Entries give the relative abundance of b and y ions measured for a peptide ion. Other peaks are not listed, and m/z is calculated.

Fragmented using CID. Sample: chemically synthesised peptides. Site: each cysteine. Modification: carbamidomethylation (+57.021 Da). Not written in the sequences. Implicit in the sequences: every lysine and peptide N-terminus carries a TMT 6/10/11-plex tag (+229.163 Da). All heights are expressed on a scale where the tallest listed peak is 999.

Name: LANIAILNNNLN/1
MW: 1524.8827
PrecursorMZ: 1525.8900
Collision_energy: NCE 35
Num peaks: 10
528.334 422 b3
641.418 500 b4
701.358 11 y6
712.456 943 b5
825.540 999 b6
938.624 577 b7
1052.667 233 b8
1166.709 178 b9
1280.752 222 b10
1393.836 133 b11

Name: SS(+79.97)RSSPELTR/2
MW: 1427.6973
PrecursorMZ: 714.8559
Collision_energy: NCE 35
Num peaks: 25
276.167 50 y2
317.202 80 b1
351.693 20 y6^2
389.251 699 y3
395.209 30 y7^2
407.687 20 b5^2
456.213 50 b6^2
473.259 430 y8^2
484.201 100 b2
518.293 150 y4
520.734 70 b7^2
556.758 90 y9^2
577.276 130 b8^2
615.346 999 y5
627.800 310 b9^2
640.302 330 b3
702.378 290 y6
789.410 340 y7
814.366 180 b5
911.419 20 b6
945.511 210 y8
1040.461 390 b7
1112.510 90 y9
1153.545 40 b8
1254.593 70 b9

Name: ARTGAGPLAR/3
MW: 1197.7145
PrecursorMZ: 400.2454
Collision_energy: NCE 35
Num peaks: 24
175.119 480 y1
229.158 390 b2^2
246.156 110 y2
257.161 120 y5^2
279.682 40 b3^2
292.679 30 y6^2
301.207 80 b1
308.192 60 b4^2
321.190 90 y7^2
343.711 80 b5^2
359.240 210 y3
372.222 330 b6^2
420.748 220 b7^2
449.764 30 y9^2
456.293 390 y4
457.308 110 b2
477.290 999 b8^2
512.809 859 b9^2
513.314 889 y5
584.352 100 y6
641.373 130 y7
742.421 70 y8
743.436 40 b6
953.573 10 b8

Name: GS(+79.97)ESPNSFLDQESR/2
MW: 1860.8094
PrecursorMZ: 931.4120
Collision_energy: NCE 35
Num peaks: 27
262.151 50 y2
287.192 60 b1
391.194 40 y3
454.190 100 b2
491.235 10 y8^2
519.252 999 y4
583.233 90 b3
596.783 10 y10^2
634.279 190 y5
640.299 20 y11^2
670.265 180 b4
747.363 190 y6
767.317 70 b5
788.320 10 y13^2
894.432 210 y7
968.392 30 b7
981.464 180 y8
1095.506 110 y9
1115.461 20 b8
1192.559 989 y10
1228.545 190 b9
1279.591 529 y11
1343.572 649 b10
1408.634 320 y12
1471.630 50 b11
1600.673 90 b12
1687.705 30 b13